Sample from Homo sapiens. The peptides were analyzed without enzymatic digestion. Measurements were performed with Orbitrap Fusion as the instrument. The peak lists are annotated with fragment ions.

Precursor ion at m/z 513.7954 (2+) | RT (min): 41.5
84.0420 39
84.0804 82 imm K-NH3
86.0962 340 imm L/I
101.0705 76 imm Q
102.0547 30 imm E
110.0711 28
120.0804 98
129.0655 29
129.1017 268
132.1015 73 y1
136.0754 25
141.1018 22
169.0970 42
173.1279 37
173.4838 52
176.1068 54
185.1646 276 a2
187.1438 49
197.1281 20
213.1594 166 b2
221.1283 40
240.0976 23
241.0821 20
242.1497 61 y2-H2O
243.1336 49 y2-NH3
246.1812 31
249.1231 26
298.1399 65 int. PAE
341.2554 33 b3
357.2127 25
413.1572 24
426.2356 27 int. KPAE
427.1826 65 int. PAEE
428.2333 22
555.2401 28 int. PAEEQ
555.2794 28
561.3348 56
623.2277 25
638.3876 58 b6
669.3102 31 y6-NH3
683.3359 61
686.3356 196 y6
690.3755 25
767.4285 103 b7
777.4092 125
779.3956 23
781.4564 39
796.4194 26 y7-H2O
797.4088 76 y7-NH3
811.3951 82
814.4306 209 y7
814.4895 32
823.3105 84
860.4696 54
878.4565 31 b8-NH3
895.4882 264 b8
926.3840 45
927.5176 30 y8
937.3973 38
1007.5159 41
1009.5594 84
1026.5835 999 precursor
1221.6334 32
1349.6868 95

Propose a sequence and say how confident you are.
1) VLKPAEEQL (high)

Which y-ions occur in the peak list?
y1, y6, y7 and y8.

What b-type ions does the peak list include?
b2, b3, b6, b7 and b8.

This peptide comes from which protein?
Importin-11 (IPO11, Q9UI26), residues 24 to 32.

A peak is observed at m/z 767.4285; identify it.
The ion at m/z 767.4285 is b7, corresponding to the first 7 residues (VLKPAEE), charge 1+.